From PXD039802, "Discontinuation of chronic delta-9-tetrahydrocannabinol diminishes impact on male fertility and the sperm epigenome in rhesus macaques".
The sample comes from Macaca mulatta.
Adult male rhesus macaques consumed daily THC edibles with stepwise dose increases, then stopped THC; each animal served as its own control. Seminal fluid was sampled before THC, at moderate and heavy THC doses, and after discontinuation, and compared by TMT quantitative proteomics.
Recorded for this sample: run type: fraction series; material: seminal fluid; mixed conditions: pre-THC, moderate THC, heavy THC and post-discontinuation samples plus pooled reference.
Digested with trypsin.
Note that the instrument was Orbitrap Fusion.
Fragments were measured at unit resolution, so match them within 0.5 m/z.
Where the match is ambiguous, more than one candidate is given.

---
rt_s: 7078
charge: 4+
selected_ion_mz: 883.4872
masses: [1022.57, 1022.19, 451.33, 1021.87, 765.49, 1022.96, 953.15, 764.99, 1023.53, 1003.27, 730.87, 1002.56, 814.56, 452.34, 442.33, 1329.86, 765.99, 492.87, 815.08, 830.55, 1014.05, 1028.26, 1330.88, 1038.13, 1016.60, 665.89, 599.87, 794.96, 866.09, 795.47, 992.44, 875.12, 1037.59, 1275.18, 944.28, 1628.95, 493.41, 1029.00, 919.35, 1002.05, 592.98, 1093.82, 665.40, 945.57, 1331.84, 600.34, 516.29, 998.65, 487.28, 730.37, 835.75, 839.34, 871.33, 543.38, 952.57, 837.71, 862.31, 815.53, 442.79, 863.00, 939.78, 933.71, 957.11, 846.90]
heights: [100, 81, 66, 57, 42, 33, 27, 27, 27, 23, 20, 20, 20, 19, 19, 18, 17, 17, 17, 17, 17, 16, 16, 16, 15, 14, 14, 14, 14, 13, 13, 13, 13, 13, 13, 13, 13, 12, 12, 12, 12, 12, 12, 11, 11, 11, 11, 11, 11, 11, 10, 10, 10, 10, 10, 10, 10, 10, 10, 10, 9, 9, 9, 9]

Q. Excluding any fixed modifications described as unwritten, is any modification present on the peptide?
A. Yes, list a TMTpro tag on the N-terminus, carbamidomethylation on C16, a TMTpro tag on K21 and a TMTpro tag on K22.

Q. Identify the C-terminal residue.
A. It is lysine (K).

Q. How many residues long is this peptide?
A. Residue count: 22.

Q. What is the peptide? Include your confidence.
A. (+304.21)-LQLEDLSLIQAVEWEC(+57.02)DEATK(+304.21)K(+304.21) - very strong

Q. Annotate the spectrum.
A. y1 = 451.33 | y2(2+) = 442.33 | y3(2+) = 492.87 | y5(2+) = 592.98 | y7(2+) = 730.37 | y8(2+) = 794.96 | y11(2+) = 1002.05 | y12(2+) = 1037.59 | y16(3+) = 839.34 | b6 = 1016.60 | b9 = 1329.86 | b11(2+) = 764.99 | b12(2+) = 814.56 | b6-H2O = 998.65 | y1 iso1 = 452.34 | b9 iso1 = 1330.88

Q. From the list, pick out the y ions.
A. y1, y2, y3, y5, y7, y8, y11, y12 and y16.

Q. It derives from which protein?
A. Semaphorin-5A (SEMA5A, F6TR62), residues 81 to 102.

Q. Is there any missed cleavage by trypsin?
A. The sequence shows 1: after K21.

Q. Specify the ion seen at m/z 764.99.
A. The peak at m/z 764.99 belongs to b11(2+), i.e. the first 11 residues (LQLEDLSLIQA), charge 2+.